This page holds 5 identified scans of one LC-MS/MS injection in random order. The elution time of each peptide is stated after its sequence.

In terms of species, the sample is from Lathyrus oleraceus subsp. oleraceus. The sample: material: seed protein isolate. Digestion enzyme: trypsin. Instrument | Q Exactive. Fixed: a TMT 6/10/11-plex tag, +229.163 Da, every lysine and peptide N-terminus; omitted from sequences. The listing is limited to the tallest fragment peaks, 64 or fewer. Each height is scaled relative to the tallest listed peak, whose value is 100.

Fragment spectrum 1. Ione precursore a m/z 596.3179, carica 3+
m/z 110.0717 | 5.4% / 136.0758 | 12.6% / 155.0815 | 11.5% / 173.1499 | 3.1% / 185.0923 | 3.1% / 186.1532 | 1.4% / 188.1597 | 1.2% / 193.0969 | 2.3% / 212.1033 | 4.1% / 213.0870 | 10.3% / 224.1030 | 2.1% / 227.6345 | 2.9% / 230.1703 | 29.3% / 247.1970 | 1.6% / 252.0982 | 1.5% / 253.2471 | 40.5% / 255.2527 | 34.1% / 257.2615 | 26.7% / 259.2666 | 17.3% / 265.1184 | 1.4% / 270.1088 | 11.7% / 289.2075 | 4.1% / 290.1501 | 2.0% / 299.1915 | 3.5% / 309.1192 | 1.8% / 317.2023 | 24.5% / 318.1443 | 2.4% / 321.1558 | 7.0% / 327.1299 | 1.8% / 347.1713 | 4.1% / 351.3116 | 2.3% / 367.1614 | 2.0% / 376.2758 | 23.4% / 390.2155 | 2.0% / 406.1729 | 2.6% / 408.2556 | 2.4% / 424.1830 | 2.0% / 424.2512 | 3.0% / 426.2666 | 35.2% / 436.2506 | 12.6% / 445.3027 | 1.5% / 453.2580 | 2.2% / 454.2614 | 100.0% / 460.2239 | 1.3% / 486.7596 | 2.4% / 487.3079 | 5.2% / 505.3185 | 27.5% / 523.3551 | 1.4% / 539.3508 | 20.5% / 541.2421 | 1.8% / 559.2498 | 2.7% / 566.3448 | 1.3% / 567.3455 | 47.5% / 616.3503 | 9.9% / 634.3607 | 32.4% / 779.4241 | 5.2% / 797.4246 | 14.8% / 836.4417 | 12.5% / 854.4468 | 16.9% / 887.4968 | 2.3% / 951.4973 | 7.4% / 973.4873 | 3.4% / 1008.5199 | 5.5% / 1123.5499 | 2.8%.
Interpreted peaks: 454.26 is b2, 567.35 is b3, 426.27 is a2, 634.36 is y3, 230.17 is intact tag, 505.32 is y2, 317.20 is b1, 376.28 is y1, 539.35 is a3, 854.45 is y5, 797.42 is y4, 436.25 is b2-H2O, 136.08 is Y immonium, 836.44 is b6, 270.11 is internal-PDG, 155.08 is internal-GP, 213.09 is internal-PD, 616.35 is y3-H2O, 951.50 is y6, 1008.52 is y7, 110.07 is H immonium, 487.31 is y2-H2O, 779.42 is b5, 212.10 is internal-GPG, 289.21 is a1, 185.09 is internal-PD-CO, 227.63 is b2++, 1123.55 is y8, 486.76 is b8-H2O++, 318.14 is internal-PGY, 367.16 is internal-PDGP, 390.22 is b5++, 424.18 is internal-PDGPG, 327.13 is internal-DGPG
Putative peptide: SHIPDGPGYEEK
Probability: 0.99
Recorded at 34.3 min

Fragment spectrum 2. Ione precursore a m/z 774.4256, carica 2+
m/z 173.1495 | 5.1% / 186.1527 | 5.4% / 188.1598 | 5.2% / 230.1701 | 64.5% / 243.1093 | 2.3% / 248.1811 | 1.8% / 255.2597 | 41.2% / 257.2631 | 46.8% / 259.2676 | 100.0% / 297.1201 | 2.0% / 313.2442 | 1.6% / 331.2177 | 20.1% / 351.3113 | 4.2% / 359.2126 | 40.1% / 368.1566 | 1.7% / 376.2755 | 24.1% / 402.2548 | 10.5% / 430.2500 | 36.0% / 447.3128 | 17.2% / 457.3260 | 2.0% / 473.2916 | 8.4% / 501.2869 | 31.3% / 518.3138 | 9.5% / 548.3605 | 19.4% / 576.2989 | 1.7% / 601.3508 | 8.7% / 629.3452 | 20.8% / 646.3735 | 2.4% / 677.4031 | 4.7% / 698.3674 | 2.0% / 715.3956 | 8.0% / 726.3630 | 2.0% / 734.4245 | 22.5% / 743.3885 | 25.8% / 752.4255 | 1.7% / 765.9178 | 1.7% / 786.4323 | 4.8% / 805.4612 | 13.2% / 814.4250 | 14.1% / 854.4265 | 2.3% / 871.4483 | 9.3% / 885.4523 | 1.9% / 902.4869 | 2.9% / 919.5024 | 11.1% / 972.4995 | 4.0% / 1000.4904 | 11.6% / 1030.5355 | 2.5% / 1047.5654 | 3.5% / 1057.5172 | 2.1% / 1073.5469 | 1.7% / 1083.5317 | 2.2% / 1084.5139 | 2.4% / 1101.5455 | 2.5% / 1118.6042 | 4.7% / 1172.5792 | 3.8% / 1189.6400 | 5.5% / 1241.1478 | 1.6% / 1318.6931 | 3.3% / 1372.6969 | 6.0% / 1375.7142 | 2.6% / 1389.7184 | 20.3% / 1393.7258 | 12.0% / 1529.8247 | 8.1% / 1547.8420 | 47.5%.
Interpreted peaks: 230.17 is intact tag, 1547.84 is prec, 359.21 is b1, 430.25 is b2, 501.29 is b3, 743.39 is b5, 376.28 is y1, 734.42 is y5, 629.35 is b4, 331.22 is a1, 548.36 is y3, 447.31 is y2, 814.43 is b6, 805.46 is y6, 1000.49 is b8, 919.50 is y7, 402.25 is a2, 871.45 is b7, 601.35 is a4, 473.29 is a3, 715.40 is a5, 1189.64 is y10, 786.43 is a6, 677.40 is y4, 1118.60 is y9, 972.50 is a8, 1172.58 is b10, 1047.57 is y8, 1101.55 is b9, 1030.54 is y8-NH3, 1084.51 is b9-NH3, 854.43 is b7-NH3, 243.11 is internal-QN, 1083.53 is b9-H2O, 726.36 is b5-NH3, 765.92 is prec-NH3++, 1073.55 is a9
Putative peptide: EAAQNAGETAK
Probability: 0.99
Recorded at 24.4 min

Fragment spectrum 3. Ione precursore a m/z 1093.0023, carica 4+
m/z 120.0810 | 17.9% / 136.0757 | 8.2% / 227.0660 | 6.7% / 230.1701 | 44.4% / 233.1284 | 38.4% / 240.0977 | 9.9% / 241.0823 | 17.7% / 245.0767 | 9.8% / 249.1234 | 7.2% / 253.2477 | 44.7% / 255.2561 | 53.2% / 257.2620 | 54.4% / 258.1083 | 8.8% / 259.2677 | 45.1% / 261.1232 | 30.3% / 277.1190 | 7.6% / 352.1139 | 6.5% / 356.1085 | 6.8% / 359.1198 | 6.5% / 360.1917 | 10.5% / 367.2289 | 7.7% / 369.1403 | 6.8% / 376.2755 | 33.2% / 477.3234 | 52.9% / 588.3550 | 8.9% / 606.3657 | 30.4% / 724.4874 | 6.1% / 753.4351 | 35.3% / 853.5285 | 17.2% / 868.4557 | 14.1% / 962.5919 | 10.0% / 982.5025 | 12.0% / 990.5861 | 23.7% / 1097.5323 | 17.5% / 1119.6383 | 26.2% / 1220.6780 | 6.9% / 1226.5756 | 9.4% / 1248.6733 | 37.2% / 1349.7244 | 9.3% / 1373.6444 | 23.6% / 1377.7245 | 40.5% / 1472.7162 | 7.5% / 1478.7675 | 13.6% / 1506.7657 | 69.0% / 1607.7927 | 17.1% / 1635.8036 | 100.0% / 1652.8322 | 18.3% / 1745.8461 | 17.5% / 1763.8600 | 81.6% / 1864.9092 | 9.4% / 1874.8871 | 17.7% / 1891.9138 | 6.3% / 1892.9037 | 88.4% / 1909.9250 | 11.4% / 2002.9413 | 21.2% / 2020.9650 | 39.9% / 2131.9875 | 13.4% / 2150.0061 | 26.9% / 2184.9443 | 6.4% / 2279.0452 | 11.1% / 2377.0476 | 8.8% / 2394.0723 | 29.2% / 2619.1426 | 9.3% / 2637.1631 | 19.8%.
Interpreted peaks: 1635.80 is b9, 1892.90 is b11, 1763.86 is b10, 1506.77 is b8, 477.32 is y2, 230.17 is intact tag, 1377.72 is b7, 2020.97 is b12, 233.13 is internal-PY-CO, 1248.67 is b6, 753.44 is y4, 376.28 is y1, 606.37 is y3, 261.12 is internal-PY, 2394.07 is b15, 2150.01 is b13, 1119.64 is b5, 990.59 is b4, 1373.64 is y9, 2002.94 is b12-H2O, 2637.16 is b17, 120.08 is F immonium, 1874.89 is b11-H2O, 1097.53 is y7, 1745.85 is b10-H2O, 853.53 is b3, 868.46 is y5, 1478.77 is a8, 2131.99 is b13-H2O, 982.50 is y6, 2279.05 is b14, 360.19 is internal-PYV, 962.59 is a4, 240.10 is internal-EQ-H2O, 245.08 is internal-ED, 1226.58 is y8, 1864.91 is a11, 1349.72 is a7, 2619.14 is b17-H2O, 588.36 is y3-H2O, 2377.05 is b15-NH3, 258.11 is internal-EQ, 136.08 is Y immonium, 367.23 is b1, 277.12 is internal-FE, 1472.72 is y10, 249.12 is internal-FE-CO, 1220.68 is a6, 227.07 is internal-ED-H2O, 359.12 is internal-DEN, 724.49 is b2
Putative peptide: HKEHEEEEEQEQEEDENPYVFEDNDFETK
Probability: 0.99
Recorded at 49.1 min

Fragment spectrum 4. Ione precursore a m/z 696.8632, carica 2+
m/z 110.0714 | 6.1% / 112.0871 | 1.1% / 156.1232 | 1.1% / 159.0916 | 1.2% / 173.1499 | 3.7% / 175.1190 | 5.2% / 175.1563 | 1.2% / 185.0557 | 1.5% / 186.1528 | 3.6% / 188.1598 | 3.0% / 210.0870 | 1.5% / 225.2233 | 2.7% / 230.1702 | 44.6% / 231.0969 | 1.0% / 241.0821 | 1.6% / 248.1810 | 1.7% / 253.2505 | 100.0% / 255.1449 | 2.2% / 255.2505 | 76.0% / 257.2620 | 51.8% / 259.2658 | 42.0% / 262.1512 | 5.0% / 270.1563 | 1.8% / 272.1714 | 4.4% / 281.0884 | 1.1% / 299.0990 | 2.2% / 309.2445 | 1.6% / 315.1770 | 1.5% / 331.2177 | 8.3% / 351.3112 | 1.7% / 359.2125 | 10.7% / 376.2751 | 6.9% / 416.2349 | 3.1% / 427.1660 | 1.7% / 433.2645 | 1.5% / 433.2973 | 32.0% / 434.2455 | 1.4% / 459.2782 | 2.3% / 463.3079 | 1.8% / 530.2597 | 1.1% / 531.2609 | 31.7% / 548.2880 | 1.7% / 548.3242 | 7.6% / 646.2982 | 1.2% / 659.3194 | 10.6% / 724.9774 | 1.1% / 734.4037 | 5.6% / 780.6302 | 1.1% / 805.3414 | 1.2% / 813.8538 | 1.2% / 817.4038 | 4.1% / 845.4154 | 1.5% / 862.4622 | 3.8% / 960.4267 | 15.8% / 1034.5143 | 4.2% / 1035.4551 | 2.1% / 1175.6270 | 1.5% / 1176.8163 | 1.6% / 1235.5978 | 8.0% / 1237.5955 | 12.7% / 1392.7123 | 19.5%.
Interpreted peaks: 230.17 is intact tag, 433.30 is y2, 531.26 is b3, 1392.71 is prec, 960.43 is b6, 359.21 is b1, 659.32 is b4, 331.22 is a1, 548.32 is y3, 376.28 is y1, 734.40 is y4, 1034.51 is y7, 862.46 is y5, 416.23 is b2, 159.09 is W immonium
Putative peptide: EGDQWDGK
Probability: 0.99
Recorded at 35.7 min

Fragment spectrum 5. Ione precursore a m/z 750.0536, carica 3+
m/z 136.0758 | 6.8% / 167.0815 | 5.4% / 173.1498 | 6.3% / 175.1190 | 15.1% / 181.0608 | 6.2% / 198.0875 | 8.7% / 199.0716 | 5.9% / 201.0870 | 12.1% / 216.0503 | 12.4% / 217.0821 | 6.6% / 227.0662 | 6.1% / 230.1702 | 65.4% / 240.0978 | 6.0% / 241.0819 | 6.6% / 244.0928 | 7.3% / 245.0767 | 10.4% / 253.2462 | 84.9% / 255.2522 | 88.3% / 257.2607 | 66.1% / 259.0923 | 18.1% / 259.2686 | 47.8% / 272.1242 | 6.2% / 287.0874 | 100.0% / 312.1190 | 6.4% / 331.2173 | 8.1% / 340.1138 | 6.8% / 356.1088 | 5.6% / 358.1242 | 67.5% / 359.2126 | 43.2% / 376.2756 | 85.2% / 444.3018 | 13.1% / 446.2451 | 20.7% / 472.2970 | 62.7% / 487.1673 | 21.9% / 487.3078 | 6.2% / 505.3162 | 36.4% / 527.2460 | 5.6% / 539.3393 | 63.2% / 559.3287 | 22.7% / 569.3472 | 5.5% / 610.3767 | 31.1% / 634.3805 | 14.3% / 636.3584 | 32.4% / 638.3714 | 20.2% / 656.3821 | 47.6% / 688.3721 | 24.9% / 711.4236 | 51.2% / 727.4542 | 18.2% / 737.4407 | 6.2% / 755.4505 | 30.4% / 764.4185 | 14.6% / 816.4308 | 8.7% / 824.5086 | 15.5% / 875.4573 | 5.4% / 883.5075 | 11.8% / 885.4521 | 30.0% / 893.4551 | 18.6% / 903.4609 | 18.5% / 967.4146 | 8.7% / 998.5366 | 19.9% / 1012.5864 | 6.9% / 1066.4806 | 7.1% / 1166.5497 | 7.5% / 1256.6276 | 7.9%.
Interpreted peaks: 376.28 is y1, 230.17 is intact tag, 472.30 is b2, 656.38 is b4, 359.21 is b1, 505.32 is y2, 636.36 is y3, 755.45 is b5, 638.37 is b4-H2O, 998.54 is b7, 893.46 is y5, 727.45 is a5, 764.42 is y4, 444.30 is a2, 883.51 is b6, 331.22 is a1, 1256.63 is b9, 487.31 is y2-H2O, 737.44 is b5-H2O, 527.25 is internal-PSVQD, 569.35 is b3, 875.46 is y5-H2O
Putative peptide: EIPSVQDEEVEQMEK
Probability: 0.99
Recorded at 56.3 min